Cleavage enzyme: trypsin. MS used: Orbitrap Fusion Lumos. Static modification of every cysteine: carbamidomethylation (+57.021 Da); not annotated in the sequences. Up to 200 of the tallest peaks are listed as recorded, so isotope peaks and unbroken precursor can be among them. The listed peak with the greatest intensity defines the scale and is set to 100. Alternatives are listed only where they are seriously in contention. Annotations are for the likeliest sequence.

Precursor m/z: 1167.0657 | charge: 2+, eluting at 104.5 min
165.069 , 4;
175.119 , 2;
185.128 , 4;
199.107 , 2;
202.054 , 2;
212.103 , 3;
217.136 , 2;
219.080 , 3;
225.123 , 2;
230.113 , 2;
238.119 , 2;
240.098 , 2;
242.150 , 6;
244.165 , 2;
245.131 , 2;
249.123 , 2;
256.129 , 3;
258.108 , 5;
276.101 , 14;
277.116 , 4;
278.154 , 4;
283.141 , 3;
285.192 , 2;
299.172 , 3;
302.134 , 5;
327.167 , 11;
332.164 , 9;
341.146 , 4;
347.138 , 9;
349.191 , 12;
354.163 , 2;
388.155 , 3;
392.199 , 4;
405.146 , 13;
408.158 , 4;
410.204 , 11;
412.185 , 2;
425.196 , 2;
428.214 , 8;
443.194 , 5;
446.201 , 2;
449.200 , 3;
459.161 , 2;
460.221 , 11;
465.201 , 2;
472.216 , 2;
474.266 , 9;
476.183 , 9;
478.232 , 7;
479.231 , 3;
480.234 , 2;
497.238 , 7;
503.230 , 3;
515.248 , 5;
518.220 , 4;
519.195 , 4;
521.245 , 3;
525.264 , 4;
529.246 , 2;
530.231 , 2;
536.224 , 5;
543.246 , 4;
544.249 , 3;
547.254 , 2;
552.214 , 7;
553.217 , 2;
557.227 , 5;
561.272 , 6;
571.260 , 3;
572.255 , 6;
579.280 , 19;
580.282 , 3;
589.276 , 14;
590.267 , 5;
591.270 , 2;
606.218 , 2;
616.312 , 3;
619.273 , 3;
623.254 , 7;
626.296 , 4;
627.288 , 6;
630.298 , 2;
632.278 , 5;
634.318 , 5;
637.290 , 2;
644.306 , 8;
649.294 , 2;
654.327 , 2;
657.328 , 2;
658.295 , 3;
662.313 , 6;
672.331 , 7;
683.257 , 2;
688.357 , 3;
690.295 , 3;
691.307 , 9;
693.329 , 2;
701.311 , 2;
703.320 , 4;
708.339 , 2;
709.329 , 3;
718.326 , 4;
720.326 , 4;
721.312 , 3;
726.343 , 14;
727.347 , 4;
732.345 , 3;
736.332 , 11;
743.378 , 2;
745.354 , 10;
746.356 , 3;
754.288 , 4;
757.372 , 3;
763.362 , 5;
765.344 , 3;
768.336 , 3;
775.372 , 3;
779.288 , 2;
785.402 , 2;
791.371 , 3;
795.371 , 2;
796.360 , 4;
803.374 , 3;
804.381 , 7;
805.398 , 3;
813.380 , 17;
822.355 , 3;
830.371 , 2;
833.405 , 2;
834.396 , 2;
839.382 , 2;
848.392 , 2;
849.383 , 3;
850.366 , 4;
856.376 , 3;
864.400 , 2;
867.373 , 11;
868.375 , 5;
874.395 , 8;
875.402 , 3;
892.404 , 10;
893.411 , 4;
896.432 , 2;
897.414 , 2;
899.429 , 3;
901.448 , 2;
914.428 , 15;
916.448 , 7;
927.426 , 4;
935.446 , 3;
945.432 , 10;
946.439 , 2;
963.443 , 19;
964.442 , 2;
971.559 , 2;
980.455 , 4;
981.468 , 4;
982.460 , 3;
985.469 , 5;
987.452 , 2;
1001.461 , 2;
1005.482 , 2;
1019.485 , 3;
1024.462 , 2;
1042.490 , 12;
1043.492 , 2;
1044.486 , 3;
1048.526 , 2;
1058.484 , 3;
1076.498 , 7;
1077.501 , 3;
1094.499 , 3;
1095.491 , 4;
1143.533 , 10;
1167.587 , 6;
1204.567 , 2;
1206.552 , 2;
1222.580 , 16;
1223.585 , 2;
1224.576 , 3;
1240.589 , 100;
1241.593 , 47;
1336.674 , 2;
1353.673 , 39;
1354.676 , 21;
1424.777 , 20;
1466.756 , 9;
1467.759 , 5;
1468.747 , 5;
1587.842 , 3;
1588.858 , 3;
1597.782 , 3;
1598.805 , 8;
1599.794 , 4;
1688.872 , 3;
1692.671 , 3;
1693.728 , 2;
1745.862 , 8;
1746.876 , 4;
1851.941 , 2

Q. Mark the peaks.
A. y2 278.154, y3 349.191, y4 478.232, y5 579.280, y6 726.343, y7 813.380, y8 914.428, y9 985.469, y10 1042.490, y11 1143.533, y12 1240.589, y13 1353.673, y14 1466.756, y15 1597.782, b2 185.128, b3 332.164, b4 460.221, b6 736.332, b7 867.373, b8 980.455, y5-H2O 561.272, y6-H2O 708.339, y6-NH3 709.329, y7-H2O 795.371, y7-NH3 796.360, y12-H2O 1222.580, b4-NH3 443.194, b5-CH4SO 525.264, b5-H2O 571.260, b6-CH4SO 672.331, b6-H2O 718.326, b7-CH4SO 803.374, a7 839.382, int. PT 199.107, int. TGA-H2O 212.103, int. MI-CO 217.136, int. AM[Oxidation] 219.080, int. TGA 230.113, int. PTG-H2O 238.119, int. QE-H2O 240.098, int. MI 245.131, int. FT 249.123, int. PTG 256.129, int. QE 258.108, int. M[Oxidation]Q 276.101, int. EF 277.116, int. TEA 302.134, int. PTGA 327.167, int. AM[Oxidation]Q 347.138, int. FMI 392.199, int. M[Oxidation]QE 405.146, int. EFM 408.158, int. PTGAT 428.214, int. FTEA 449.200, int. SFTE 465.201, int. AM[Oxidation]QE 476.183, int. PTGATS 515.248, int. EFMI 521.245, int. M[Oxidation]QEF 552.214, y4 isotope 479.231, y4 2nd isotope 480.234, int. M[Oxidation]QEF isotope 553.217, y5 isotope 580.282, y6 isotope 727.347, b7 isotope 868.375, y10 isotope 1043.492, y12-H2O isotope 1223.585, y12 isotope 1241.593, y13 isotope 1354.676, y14 isotope 1467.759

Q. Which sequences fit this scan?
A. LAM[Oxidation]QEFMILPTGATSFTEAMK
Est. probability: 99%

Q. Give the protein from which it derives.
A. Enolase (g.32430, A0A1B6FWI2, Cuerna arida), residues 70 to 90.

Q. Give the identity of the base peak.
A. m/z 1240.589 is labelled y12, which refers to the last 12 residues (PTGATSFTEAMK), charge 1+.